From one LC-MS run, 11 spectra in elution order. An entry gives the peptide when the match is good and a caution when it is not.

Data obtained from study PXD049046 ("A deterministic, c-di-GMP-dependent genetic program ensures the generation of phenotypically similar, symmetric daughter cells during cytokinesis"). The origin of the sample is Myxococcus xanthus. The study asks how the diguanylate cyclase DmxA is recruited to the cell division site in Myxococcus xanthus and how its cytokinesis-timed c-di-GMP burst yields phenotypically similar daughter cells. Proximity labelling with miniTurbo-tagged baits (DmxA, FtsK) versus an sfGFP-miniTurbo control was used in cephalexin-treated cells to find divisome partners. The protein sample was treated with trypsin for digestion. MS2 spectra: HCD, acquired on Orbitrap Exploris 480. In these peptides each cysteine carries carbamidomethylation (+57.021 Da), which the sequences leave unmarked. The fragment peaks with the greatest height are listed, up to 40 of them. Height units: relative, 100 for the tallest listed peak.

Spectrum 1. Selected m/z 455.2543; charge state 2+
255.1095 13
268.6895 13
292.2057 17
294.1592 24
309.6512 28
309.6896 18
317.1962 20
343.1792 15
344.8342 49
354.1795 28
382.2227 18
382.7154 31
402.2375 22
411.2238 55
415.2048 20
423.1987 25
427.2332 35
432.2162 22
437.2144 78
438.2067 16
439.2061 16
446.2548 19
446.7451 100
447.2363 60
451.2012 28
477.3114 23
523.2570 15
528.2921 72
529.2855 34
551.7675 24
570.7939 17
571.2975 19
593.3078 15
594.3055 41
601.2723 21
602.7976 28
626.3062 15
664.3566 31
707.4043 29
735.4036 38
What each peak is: 317.1962 y3+, 354.1795 internal PNAA, 382.2227 b4+, 382.7154 y7-NH3++, 411.2238 y8-NH3++, 446.2548 parent-H2O++, 446.7451 parent-NH3++, 528.2921 y5+, 664.3566 b7+, 707.4043 a8+, 735.4036 b8+
Interpretation: AGPRPNAAR, 95%
Error: +0.0 ppm
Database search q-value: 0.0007
Protein's organism: Myxococcus xanthus
Residues the ladder does not order: A1-R4, P5-N6

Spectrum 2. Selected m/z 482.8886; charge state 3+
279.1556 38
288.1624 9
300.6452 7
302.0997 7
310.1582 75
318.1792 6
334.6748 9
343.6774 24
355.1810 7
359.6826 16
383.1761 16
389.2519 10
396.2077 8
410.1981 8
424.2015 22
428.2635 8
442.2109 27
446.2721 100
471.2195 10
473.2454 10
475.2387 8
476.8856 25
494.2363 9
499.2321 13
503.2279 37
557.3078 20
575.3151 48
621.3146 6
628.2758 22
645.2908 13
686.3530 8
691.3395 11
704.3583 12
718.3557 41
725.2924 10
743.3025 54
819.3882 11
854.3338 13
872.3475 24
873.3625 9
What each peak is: -
Interpretation: unassigned

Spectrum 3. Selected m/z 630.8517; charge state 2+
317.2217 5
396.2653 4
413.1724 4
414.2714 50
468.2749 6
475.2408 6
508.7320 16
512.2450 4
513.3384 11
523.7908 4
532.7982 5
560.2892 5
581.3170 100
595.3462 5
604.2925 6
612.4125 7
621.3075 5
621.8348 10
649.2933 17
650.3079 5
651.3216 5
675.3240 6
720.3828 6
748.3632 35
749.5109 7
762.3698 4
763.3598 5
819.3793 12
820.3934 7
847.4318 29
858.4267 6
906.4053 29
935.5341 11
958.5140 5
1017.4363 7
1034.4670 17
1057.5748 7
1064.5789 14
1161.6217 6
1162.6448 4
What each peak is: 317.2217 y3+, 396.2653 y4-H2O+, 414.2714 y4+, 468.2749 y9++, 512.2450 b5+, 513.3384 y5+, 523.7908 y10-H2O++, 532.7982 y10++, 581.3170 y11++, 612.4125 y6+, 621.8348 parent-H2O++, 649.2933 b6+, 748.3632 b7+, 847.4318 b8+, 935.5341 y9+, 1057.5748 b10+, 1064.5789 y10+, 1161.6217 y11+
Interpretation: VPEGEHVVPLGK, 99%
Error: +1.2 ppm
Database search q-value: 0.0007
Residues the ladder does not order: G4-E5, G11-K12

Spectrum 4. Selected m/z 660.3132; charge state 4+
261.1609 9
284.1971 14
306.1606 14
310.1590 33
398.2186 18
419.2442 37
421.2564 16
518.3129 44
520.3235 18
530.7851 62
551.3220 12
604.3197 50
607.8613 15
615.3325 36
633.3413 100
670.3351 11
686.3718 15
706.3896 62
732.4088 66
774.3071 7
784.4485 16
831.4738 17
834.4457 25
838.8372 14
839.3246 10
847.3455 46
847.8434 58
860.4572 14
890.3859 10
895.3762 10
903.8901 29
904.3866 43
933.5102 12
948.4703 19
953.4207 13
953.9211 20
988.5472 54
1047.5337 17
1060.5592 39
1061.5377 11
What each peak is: 261.1609 b2+, 306.1606 y2+, 398.2186 b3+, 419.2442 y3+, 518.3129 y4+, 615.3325 y5-H2O+, 633.3413 y5+, 670.3351 b6+, 732.4088 y6+, 774.3071 b14-NH3++, 831.4738 y7+, 838.8372 b15-NH3++, 847.3455 b15++, 847.8434 b15++ M+1, 895.3762 b16-NH3++, 903.8901 b16++, 904.3866 b16++ M+1, 953.4207 b17++, 953.9211 b17++ M+1
Interpretation: IFHNTGPDNDSDHNELVVDVLMR with an M+1 precursor, 65%; IFHNTGPDN(+0.98)DSDHNELVVDVLMR, 15%; IFHNTGPDNDSDHN(+0.98)ELVVDVLMR, 10%
Protein's organism: Myxococcus xanthus

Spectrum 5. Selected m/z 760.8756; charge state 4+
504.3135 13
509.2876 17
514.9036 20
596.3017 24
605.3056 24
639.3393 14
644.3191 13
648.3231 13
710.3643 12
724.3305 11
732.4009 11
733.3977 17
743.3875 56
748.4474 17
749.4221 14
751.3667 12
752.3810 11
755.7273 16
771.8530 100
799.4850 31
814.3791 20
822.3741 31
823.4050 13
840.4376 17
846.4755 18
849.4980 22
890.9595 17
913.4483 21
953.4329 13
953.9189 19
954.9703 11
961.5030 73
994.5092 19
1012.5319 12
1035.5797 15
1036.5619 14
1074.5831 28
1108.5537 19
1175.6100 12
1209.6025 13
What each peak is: 509.2876 b10-H2O++, 514.9036 y15+++, 748.4474 b8+, 771.8530 y15++, 814.3791 y8+, 822.3741 y16++, 849.4980 b9+, 913.4483 y9+, 953.4329 y18++, 994.5092 y10-H2O+, 1012.5319 y10+, 1035.5797 b10+
Interpretation: LRGPGGPITWVDFTPDGTCVVSGHAASER with an M+1 precursor, 90%
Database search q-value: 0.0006
Residues the ladder does not order: L1-I8, D12-F13, P15-C19, S22-R29

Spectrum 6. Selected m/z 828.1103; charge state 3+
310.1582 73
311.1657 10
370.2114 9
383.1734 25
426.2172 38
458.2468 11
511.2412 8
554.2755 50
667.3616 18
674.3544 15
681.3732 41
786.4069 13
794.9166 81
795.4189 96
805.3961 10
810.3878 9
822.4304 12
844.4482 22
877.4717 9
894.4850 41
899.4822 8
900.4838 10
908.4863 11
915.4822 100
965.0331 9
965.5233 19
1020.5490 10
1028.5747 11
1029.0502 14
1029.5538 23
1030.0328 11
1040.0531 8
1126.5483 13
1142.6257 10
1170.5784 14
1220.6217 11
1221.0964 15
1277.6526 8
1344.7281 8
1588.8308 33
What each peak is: 370.2114 internal QLQ, 426.2172 b2+, 458.2468 y7++, 554.2755 b3+, 667.3616 b4+, 674.3544 internal PFTTNL, 681.3732 y5+, 786.4069 y13-NH3++, 794.9166 y13++, 795.4189 b5+, 822.4304 parent-NH3+++, 844.4482 y14++, 877.4717 b6-NH3+, 894.4850 b6+, 899.4822 y15-H2O++, 908.4863 y15++, 915.4822 y7+, 965.0331 y16++, 1020.5490 y17-NH3++, 1028.5747 y8+, 1029.0502 y17++, 1029.5538 y17++ M+1, 1142.6257 y9+, 1344.7281 y11+, 1588.8308 y13+
Interpretation: AK(+226.08)QLQVPFTTNLPHPVYFR, 85%
Error: +4.0 ppm
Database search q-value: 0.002
Protein's organism: Myxococcus xanthus
Residues the ladder does not order: A1-K2, P7-F8, P13-H14, P15-R19

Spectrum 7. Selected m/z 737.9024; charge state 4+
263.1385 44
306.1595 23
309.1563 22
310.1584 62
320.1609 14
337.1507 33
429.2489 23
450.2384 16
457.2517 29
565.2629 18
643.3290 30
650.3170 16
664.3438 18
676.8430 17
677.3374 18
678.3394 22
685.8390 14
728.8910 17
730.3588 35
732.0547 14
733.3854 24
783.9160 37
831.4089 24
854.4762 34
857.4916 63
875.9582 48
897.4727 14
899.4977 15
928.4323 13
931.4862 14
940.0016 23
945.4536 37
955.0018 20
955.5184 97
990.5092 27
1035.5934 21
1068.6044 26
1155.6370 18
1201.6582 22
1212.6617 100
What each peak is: 429.2489 y7++, 783.9160 y14++, 857.4916 y7+, 875.9582 y16++, 931.4862 y17-NH3++, 940.0016 y17++, 1201.6582 y11+
Interpretation: AAT(-18.01)LLERWFKPSDLHSSGIPLVLMER, 25%; AATLLE(-18.01)RWFKPSDLHSSGIPLVLMER, 10%

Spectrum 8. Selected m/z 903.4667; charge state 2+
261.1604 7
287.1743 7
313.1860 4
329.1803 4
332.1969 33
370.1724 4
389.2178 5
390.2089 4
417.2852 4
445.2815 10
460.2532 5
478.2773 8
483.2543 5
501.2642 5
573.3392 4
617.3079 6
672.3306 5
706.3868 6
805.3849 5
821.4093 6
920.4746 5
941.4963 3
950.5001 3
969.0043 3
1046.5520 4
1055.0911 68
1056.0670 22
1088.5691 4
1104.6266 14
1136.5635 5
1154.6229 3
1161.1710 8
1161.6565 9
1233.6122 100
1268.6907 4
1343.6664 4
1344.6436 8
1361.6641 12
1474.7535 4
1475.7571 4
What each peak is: 261.1604 internal LF, 332.1969 b3+, 389.2178 internal FLQ, 417.2852 a4+, 445.2815 b4+, 478.2773 y4+, 573.3392 b5+, 617.3079 y11++, 672.3306 y12-H2O++, 706.3868 y6+, 821.4093 y7+, 920.4746 y8+, 1136.5635 y10+, 1233.6122 y11+, 1343.6664 y12-H2O+, 1344.6436 y12-NH3+, 1361.6641 y12+, 1474.7535 y13+, 1475.7571 y13+ M+1
Interpretation: ALFLQPSEVDLDVGFR, 90%
Error: -9.5 ppm
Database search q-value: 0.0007
Protein's organism: Myxococcus xanthus
Residues the ladder does not order: A1-F3, S7-E8, L11-D12, V13-R16

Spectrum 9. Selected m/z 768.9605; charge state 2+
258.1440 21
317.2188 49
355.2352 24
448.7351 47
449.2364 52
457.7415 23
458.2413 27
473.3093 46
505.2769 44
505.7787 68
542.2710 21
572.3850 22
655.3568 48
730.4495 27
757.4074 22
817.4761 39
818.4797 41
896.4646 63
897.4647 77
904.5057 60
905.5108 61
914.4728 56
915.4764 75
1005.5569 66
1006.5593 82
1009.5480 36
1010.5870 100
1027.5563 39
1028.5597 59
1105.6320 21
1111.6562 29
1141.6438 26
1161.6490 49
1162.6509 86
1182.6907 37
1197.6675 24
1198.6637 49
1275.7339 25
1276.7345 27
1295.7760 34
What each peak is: 355.2352 b3+, 1111.6562 y8+, 1182.6907 y9+, 1295.7760 y10+
Interpretation: LQLATPLSK(+226.08)VLK, 25%; LQLATPLSKVLK(+226.08), 15%

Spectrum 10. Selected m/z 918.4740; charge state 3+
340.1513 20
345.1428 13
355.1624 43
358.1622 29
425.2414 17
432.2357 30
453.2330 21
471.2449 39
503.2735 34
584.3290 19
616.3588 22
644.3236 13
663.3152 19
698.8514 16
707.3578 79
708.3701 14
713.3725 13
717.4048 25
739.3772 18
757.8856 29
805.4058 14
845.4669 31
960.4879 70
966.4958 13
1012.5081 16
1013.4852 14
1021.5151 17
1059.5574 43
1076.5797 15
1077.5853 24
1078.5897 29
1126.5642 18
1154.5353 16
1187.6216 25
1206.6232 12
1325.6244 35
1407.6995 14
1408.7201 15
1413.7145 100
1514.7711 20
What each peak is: 340.1513 b3-H2O+, 345.1428 internal DQT, 355.1624 internal PEQ, 358.1622 b3+, 432.2357 y3+, 453.2330 b4-H2O+, 471.2449 b4+, 503.2735 y4+, 584.3290 b5+, 616.3588 y5+, 698.8514 y12-NH3++, 707.3578 y12++, 713.3725 b6+, 717.4048 y6+, 757.8856 y13++, 845.4669 y7+, 960.4879 y8+, 1012.5081 y18-NH3++, 1013.4852 b9+, 1059.5574 y9+, 1126.5642 b10+, 1187.6216 y10+, 1413.7145 y12+, 1514.7711 y13+
Interpretation: EIDIIEQN(+0.98)GILTPEQVDQTLAWAR, 85%
Error: +3.0 ppm
Protein's organism: Myxococcus xanthus
Residues the ladder does not order: E1-D3, Q7-G9, P13-E14, W22-R24

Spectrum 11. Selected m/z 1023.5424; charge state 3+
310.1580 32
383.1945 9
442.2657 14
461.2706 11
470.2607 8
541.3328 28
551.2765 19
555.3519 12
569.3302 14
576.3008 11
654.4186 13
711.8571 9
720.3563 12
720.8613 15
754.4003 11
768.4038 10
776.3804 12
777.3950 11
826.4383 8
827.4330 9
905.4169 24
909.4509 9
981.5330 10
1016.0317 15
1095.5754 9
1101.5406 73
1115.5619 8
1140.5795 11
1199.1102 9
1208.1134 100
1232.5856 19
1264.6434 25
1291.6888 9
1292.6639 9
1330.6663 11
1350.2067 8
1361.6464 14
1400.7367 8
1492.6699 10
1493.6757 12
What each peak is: 541.3328 b6+, 654.4186 b7+, 1016.0317 y19++, 1199.1102 y23-H2O++, 1208.1134 y23++, 1264.6434 y24++, 1292.6639 y12+
Interpretation: AVVTGLLPEGTPLTEAQVHEVLDAVDRAPA, 60%